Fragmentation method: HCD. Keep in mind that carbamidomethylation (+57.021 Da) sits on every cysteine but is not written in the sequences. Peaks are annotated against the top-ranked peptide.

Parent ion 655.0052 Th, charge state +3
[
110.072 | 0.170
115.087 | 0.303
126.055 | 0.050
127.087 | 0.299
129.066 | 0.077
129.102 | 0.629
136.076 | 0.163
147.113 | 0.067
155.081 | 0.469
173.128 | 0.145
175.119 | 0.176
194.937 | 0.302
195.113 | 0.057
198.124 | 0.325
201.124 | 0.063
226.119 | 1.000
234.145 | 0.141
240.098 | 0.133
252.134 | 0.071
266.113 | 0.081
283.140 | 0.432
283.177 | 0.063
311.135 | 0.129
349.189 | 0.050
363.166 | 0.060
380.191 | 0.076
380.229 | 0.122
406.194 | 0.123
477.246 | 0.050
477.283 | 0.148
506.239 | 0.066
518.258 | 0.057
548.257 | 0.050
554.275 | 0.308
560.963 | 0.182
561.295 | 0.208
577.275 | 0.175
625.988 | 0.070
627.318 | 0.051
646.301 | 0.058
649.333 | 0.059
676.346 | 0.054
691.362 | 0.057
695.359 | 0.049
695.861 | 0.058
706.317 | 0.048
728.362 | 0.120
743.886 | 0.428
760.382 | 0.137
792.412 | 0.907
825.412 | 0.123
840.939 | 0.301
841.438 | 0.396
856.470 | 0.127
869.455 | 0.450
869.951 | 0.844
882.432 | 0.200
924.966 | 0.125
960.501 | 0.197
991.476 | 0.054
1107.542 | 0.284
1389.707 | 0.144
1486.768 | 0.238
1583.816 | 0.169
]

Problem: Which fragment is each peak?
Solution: 234.145 y2 | 406.194 y4 | 825.412 y8 | 882.432 y9 | 1107.542 y11 | 554.275 y11(2+) | 1389.707 y14 | 695.359 y14(2+) | 1486.768 y15 | 743.886 y15(2+) | 1583.816 y16 | 792.412 y16(2+) | 840.939 y17(2+) | 560.963 y17(3+) | 869.455 y18(2+) | 226.119 b2 | 283.140 b3 | 380.191 b4 | 477.246 b5 | 856.470 b9 | 924.966 y19-17(2+) | 266.113 b3-17 | 363.166 b4-17 | 561.295 b12-17(2+) | 198.124 a2 | 649.333 precursor-17(3+) | 127.087 int. GP-28 | 155.081 int. GP | 195.113 int. PP | 252.134 int. GPP | 283.177 int. PGK | 349.189 int. GPPP | 380.229 int. PPGK | 477.283 int. PPPGK | 695.861 y14(2+) 13C | 841.438 y17(2+) 13C | 869.951 y18(2+) 13C

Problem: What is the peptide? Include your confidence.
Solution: PQGPPPPGKPQGPPPQGDKS (confidence 99%)